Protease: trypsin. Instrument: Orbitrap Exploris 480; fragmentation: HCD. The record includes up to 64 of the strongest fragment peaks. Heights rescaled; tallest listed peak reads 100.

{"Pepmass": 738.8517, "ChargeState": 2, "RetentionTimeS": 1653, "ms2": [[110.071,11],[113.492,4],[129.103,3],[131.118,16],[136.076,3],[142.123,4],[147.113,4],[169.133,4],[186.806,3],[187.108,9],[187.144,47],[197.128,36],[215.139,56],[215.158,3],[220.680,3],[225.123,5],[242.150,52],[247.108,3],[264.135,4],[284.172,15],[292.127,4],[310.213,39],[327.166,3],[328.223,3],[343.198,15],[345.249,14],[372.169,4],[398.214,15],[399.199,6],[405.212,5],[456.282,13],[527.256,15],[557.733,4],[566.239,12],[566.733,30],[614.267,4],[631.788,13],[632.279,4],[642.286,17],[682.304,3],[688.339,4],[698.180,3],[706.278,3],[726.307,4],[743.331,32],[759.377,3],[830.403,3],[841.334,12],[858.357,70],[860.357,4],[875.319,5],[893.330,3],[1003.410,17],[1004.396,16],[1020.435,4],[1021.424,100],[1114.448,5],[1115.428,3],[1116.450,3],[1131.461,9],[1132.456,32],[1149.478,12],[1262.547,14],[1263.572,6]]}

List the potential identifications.
LTLQYN[+0.9840]TDENHK
Assignment confidence: 99%

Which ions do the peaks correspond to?
110.071 H immonium
129.103 y1-H2O
136.076 Y immonium
147.113 y1
187.144 a2
197.128 b2-H2O
215.139 b2
242.150 int LQ
264.135 int QY-CO
284.172 y2
292.127 int QY
310.213 b3-H2O
328.223 b3
343.198 int TLQ
372.169 y6++
398.214 y3
405.212 int LQY
456.282 b4
527.256 y4
566.239 y9-H2O++
566.733 y9-NH3++
631.788 y10++
642.286 y5
682.304 y11++
726.307 y6-NH3
743.331 y6
841.334 y7-NH3
858.357 y7
1003.410 y8-H2O
1004.396 y8-NH3
1021.424 y8
1131.461 y9-H2O
1132.456 y9-NH3
1149.478 y9

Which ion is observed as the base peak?
At m/z 1021.424 the ion is y8, which denotes the last 8 residues (YNTDENHK), charge 1+.

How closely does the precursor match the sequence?
-0.3 ppm, based on a calculated m/z of 738.8519.

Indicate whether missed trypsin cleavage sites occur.
None present.